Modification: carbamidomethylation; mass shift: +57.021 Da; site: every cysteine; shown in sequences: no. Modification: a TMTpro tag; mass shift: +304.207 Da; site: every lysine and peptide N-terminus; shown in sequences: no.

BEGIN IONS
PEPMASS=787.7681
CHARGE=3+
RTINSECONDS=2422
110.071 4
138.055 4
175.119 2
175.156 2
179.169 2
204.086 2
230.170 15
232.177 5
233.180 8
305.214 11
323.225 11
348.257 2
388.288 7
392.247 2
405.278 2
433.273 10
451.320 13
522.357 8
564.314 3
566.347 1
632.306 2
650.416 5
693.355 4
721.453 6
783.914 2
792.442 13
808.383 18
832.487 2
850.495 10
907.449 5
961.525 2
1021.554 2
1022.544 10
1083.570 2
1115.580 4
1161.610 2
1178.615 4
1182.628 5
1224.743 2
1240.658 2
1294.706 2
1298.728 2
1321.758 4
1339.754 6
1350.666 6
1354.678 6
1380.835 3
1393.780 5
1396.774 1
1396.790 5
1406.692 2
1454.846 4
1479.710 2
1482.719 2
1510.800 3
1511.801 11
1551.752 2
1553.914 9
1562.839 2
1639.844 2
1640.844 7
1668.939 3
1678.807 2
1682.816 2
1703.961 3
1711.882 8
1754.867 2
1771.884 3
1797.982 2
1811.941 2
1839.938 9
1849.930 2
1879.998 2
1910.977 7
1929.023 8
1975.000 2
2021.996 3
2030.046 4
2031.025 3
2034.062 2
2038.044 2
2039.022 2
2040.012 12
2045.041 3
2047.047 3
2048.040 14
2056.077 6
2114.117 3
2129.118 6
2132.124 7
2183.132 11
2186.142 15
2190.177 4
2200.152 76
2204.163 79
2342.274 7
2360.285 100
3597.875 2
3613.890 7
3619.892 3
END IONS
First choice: QMEDVKGDEAQAK (confidence 0.99)
PTMs: only the fixed ones; Elemental formula: C82[13C]21H172N20[15N]6O33S; Calculated mass: 2360.2827 Da; Mass error: -0.1 ppm; Matched intensity: 25%; Bonds covered: 12 of 12; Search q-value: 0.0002; Protein: Cingulin-like 1 (Cgnl1, A0ABK0LKA5); Protein positions: 844-856; Species: Rattus norvegicus; Neutral mass: 2360.282 Da
Assigned peaks:
ion	m/z
whole tag	305.21
a_1	405.28
b_1	433.27
y_1	451.32
y_2	522.36
b_2	564.31
y_3	650.42
b_3	693.36
y_4	721.45
b_4	808.38
y_5-H2O	832.49
y_5	850.50
b_5	907.45
y_7	1022.54
b_6	1339.75
b_7	1396.77
y_8	1454.85
b_8	1511.80
y_9	1553.91
b_9	1640.84
y_10	1668.94
b_10	1711.88
y_11	1797.98
a_11	1811.94
b_11	1839.94
b_12	1910.98
y_12	1929.02

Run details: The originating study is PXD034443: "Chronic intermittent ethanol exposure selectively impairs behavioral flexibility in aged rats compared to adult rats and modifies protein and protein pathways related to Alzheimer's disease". Organism(s): Rattus norvegicus. Conditions of this sample: material: hippocampus; time: aged (70 weeks old at start); tmt mix: ethanol gavage and water gavage rats; fraction: 20. Enzyme used for proteolysis: trypsin. Which instrument? Q Exactive HF.